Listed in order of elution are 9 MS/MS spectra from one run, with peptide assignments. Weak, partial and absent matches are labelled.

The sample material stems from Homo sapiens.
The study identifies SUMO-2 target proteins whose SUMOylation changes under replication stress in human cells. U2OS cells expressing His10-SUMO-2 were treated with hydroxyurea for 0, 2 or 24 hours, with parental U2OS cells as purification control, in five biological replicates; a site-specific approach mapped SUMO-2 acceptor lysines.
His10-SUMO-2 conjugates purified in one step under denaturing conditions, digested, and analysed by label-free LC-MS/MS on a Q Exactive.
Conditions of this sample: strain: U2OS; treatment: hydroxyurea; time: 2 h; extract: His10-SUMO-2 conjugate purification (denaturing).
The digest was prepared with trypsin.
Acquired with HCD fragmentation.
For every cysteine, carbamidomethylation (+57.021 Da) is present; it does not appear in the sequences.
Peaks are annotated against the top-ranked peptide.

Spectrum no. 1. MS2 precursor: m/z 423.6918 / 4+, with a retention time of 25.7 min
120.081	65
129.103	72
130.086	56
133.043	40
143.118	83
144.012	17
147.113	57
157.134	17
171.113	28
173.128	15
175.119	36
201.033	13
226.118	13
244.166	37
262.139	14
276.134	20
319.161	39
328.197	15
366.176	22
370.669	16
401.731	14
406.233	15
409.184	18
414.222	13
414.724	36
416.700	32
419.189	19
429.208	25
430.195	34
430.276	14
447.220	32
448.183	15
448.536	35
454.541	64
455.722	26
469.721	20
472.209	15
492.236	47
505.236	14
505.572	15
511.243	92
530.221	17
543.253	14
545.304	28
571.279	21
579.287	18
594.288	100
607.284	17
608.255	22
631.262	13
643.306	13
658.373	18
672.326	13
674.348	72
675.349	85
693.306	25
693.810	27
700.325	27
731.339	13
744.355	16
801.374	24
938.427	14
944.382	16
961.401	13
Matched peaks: 147.113 is y1 | 262.139 is y2 | 319.161 is y3 | 447.220 is y4 | 594.288 is y5 | 731.339 is y6 | 366.176 is y6++ | 416.700 is y7++ | 454.541 is y11+++ | 492.236 is y12+++ | 511.243 is y13+++ | 961.401 is b8 | 129.103 is y1-H2O | 130.086 is y1-NH3 | 429.208 is y4-H2O | 430.195 is y4-NH3 | 530.221 is y9-NH3++ | 944.382 is b8-NH3 | 133.043 is a1 | 419.189 is p-H2O++++ | 143.118 is int GL-CO | 171.113 is int GL | 276.134 is int FQ | 448.183 is int FQGD | 120.081 is imm(F)
Candidate: CGLERDETHFQGDK
P(correct): 0.99
Alternative assignments: none
Mods: only the fixed ones
Mass error: +0.7 ppm
Protein: Zinc finger protein 646 (ZNF646, O15015)

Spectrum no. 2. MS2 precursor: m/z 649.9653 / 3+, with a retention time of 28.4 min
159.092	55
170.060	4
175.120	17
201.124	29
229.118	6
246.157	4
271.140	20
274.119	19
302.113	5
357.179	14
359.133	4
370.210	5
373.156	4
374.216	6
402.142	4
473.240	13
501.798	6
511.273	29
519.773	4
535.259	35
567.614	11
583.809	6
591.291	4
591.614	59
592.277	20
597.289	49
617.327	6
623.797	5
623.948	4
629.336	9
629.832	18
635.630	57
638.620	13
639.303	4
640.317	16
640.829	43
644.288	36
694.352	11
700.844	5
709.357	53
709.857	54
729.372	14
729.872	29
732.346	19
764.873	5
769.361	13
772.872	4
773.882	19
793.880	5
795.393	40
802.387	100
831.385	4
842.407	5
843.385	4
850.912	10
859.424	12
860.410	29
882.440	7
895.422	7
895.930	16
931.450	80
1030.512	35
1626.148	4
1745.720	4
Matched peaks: 175.120 is y1 | 246.157 is y2 | 374.216 is y3 | 511.273 is y4 | 640.317 is y5 | 769.361 is y6 | 882.440 is y7 | 519.773 is y8++ | 583.809 is y9++ | 640.829 is y10++ | 709.357 is y11++ | 773.882 is y12++ | 802.387 is y13++ | 535.259 is y13+++ | 895.422 is y14++ | 597.289 is y14+++ | 402.142 is b3 | 700.844 is y11-NH3++ | 764.873 is y12-H2O++ | 793.880 is y13-NH3++ | 644.288 is p-NH3+++ | 159.092 is imm(W) | 709.857 is y11++ isotope
Candidate: [Carbamyl]-DWGEHNQRLEEHQAR
P(correct): 0.99
Alternative assignments: none
Mods: carbamylation on the N-terminus
Mass error: +0.5 ppm
Protein: Scaffold attachment factor B2 (SAFB2, Q14151)

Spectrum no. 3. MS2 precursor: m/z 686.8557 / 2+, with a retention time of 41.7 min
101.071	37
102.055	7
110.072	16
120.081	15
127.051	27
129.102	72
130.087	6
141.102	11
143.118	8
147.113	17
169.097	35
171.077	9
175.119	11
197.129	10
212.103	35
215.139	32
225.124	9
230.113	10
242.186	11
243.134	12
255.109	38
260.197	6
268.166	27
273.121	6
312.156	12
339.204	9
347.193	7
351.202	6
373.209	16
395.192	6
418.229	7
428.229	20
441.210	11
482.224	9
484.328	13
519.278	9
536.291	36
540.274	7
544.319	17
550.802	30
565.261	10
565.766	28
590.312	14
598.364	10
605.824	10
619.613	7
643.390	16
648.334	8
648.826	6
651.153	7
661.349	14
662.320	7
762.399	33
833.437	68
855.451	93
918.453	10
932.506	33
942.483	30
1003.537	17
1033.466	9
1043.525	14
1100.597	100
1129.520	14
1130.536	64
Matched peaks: 147.113 is y1 | 347.193 is y3 | 418.229 is y4 | 519.278 is y5 | 590.312 is y6 | 661.349 is y7 | 762.399 is y8 | 833.437 is y9 | 932.506 is y10 | 1003.537 is y11 | 1100.597 is y12 | 550.802 is y12++ | 273.121 is b2 | 441.210 is b4 | 540.274 is b5 | 129.102 is y1-H2O | 130.087 is y1-NH3 | 605.824 is y13-H2O++ | 255.109 is b2-H2O | 268.166 is int PAV | 339.204 is int PAVA | 101.071 is imm(Q) | 102.055 is imm(E)
Candidate: [Carbamyl]-TQPAVATAATAAEK
P(correct): 0.99
Alternative assignments: none
Mods: carbamylation on the N-terminus
Mass error: -1.9 ppm
Protein: Methyl-CpG-binding protein 2 (MECP2, P51608)

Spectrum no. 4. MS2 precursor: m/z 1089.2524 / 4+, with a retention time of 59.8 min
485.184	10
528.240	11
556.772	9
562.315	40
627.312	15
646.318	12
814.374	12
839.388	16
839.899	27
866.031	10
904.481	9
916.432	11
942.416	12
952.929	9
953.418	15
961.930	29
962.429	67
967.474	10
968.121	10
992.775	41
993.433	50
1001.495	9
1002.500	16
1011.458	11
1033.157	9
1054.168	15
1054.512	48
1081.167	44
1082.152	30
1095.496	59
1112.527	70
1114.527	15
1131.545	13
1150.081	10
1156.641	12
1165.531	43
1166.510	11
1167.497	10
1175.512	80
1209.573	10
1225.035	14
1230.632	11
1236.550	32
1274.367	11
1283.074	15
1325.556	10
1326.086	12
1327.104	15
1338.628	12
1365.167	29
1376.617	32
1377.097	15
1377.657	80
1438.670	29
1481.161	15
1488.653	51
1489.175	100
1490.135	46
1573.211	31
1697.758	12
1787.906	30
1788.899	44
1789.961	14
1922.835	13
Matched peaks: 916.432 is y15++ | 1095.496 is y18++ | 1175.512 is y19++ | 1225.035 is y20++ | 1326.086 is y22++ | 1376.617 is y23++ | 1489.175 is y26++ | 1573.211 is y28++ | 814.374 is b8 | 942.416 is b9 | 1112.527 is b11 | 556.772 is b11++ | 1209.573 is b12 | 1377.657 is b14 | 1131.545 is b23++ | 1166.510 is y19-H2O++ | 1697.758 is y31-H2O++ | 528.240 is int PNRC
Candidate: AGMAAHFQQLGPPAPGATSN[Deamidated]VCPTCPMMLPNRCSFSAHQR
P(correct): 0.75
Alternative assignments: AGMAAHFQQLGPPAPGATSNVCPTCPMMLPNRCSFSAHQR selected as M+1 (0.15)
Protein: Zinc finger protein 687 (ZNF687, Q8N1G0)

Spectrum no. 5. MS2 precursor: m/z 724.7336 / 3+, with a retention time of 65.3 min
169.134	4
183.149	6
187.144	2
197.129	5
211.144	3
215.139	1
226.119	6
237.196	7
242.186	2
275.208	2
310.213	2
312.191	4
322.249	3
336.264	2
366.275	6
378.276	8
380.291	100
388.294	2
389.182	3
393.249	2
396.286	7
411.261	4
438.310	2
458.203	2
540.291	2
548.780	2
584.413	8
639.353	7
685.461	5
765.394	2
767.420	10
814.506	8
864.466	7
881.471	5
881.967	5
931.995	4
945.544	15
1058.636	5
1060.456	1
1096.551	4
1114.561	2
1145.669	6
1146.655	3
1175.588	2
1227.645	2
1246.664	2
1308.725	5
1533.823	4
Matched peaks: 275.208 is y2 | 388.294 is y3 | 584.413 is y5 | 685.461 is y6 | 814.506 is y7 | 945.544 is y8 | 1058.636 is y9 | 1145.669 is y10 | 1308.725 is y11 | 1533.823 is y13 | 767.420 is y13++ | 881.471 is y15++ | 931.995 is y16++ | 197.129 is b2 | 310.213 is b3 | 411.261 is b4 | 639.353 is b6 | 864.466 is b8 | 1114.561 is b10 | 1227.645 is b11 | 393.249 is b4-H2O | 1096.551 is b10-H2O | 169.134 is a2 | 312.191 is int PIT | 389.182 is int PQY | 438.310 is int PVLK | 881.967 is y15++ isotope
Candidate: VPITPMPQYSIMETPVLKK
P(correct): 0.99
Alternative assignments: none
Mods: none
Mass error: +2.6 ppm
Protein: Structure-specific endonuclease subunit SLX4 (SLX4, Q8IY92)

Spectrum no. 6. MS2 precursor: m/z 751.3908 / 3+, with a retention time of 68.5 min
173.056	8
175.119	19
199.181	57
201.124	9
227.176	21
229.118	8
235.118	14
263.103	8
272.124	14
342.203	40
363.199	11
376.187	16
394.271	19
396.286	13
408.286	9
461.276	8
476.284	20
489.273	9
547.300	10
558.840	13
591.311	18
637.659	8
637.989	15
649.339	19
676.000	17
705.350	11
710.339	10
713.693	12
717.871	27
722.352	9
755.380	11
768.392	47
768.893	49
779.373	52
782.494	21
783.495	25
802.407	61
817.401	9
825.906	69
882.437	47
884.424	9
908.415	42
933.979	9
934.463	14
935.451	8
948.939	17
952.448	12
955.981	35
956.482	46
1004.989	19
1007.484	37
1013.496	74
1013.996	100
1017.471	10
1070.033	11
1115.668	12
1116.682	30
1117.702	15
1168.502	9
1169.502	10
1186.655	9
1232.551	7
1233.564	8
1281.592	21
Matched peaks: 175.119 is y1 | 649.339 is y11++ | 717.871 is y12++ | 768.392 is y13++ | 825.906 is y14++ | 955.981 is y16++ | 637.659 is y16+++ | 1013.496 is y17++ | 676.000 is y17+++ | 1070.033 is y18++ | 713.693 is y18+++ | 227.176 is b2 | 342.203 is b3 | 489.273 is b4 | 1004.989 is y17-NH3++ | 199.181 is a2 | 461.276 is a4 | 376.187 is int LDF | 637.989 is y16+++ isotope | 768.893 is y13++ isotope | 956.482 is y16++ isotope | 1013.996 is y17++ isotope
Candidate: LLDFLDTHCITFTTAATRR
P(correct): 0.99
Alternative assignments: none
Mods: only the fixed ones
Mass error: +3.8 ppm
Protein: Structure-specific endonuclease subunit SLX4 (SLX4, Q8IY92)

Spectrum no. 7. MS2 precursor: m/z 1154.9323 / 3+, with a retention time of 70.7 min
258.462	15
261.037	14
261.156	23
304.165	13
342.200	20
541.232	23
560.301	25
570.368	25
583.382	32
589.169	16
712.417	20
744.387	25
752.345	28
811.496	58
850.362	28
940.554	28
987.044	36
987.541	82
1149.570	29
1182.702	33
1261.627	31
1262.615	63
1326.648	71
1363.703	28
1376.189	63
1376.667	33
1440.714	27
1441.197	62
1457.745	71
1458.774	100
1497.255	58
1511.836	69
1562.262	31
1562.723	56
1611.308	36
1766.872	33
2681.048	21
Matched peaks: 261.156 is y2 | 570.368 is y5 | 1182.702 is y10 | 1511.836 is y13 | 987.541 is y17++ | 1326.648 is y22++ | 1376.189 is y23++ | 1440.714 is y24++ | 1497.255 is y25++ | 1611.308 is y27++ | 583.382 is b5 | 712.417 is b6 | 811.496 is b7
Candidate: KLVELEVECMEEPN[Deamidated]HLDVDLETRIPVINK
P(correct): 0.75
Alternative assignments: KLVELEVECMEEPNHLDVDLETRIPVINK selected as M+1 (0.15)
Either deamidation, or the instrument picked a heavier isotope.
Protein: Chromodomain-helicase-DNA-binding protein 8 (CHD8, Q9HCK8)

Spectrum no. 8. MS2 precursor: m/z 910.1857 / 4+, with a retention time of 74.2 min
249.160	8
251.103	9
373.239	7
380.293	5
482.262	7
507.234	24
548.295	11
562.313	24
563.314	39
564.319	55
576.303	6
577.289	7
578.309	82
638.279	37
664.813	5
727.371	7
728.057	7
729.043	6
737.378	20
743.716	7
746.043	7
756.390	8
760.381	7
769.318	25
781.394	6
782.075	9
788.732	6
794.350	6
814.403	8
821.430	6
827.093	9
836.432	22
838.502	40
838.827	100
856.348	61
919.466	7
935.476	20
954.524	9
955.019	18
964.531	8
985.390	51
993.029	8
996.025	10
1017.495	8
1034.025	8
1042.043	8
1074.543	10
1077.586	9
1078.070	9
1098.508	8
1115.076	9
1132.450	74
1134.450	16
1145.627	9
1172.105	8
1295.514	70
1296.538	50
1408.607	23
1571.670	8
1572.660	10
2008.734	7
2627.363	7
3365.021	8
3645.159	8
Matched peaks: 507.234 is y4 | 638.279 is y5 | 769.318 is y6 | 856.348 is y7 | 985.390 is y8 | 1132.450 is y9 | 1295.514 is y10 | 1408.607 is y11 | 1571.670 is y12 | 251.103 is b2 | 577.289 is b5 | 756.390 is b13++ | 935.476 is b16++ | 1115.076 is b19++ | 743.716 is b19+++ | 781.394 is b20+++
Candidate: SYTPKPNPVIREEDKDPVYLYFESMMTCAR selected as M+1
P(correct): 0.85
Alternative assignments: SYTPKPN[Deamidated]PVIREEDKDPVYLYFESMMTCAR (0.05)
Either deamidation, or the instrument picked a heavier isotope.
Mods: only the fixed ones
Protein: MAX gene-associated protein (MGA, Q8IWI9)

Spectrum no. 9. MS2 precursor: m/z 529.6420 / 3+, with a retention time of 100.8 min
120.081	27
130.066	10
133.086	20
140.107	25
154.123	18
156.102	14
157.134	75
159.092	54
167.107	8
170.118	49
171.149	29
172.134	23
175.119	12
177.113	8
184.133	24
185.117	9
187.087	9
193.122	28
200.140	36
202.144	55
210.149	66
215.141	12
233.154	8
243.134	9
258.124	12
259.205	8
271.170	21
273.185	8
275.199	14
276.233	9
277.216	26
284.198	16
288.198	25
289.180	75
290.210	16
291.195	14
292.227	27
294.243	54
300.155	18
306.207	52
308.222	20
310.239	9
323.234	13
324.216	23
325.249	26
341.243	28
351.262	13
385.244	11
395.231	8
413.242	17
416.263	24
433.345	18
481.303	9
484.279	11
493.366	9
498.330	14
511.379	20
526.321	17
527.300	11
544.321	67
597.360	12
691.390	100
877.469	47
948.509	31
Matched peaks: 175.119 is y1 | 416.263 is y3 | 544.321 is y4 | 691.390 is y5 | 877.469 is y6 | 948.509 is y7 | 243.134 is b2 | 300.155 is b3 | 413.242 is b4 | 526.321 is b5 | 395.231 is b4-H2O | 215.141 is a2 | 385.244 is a4 | 498.330 is a5 | 284.198 is int GLL | 120.081 is imm(F) | 159.092 is imm(W)
Candidate: LEGLLIAWFQQIR
P(correct): 0.99
Alternative assignments: none
Mods: none
Mass error: +3.9 ppm
Protein: Major centromere autoantigen B (CENPB, P07199)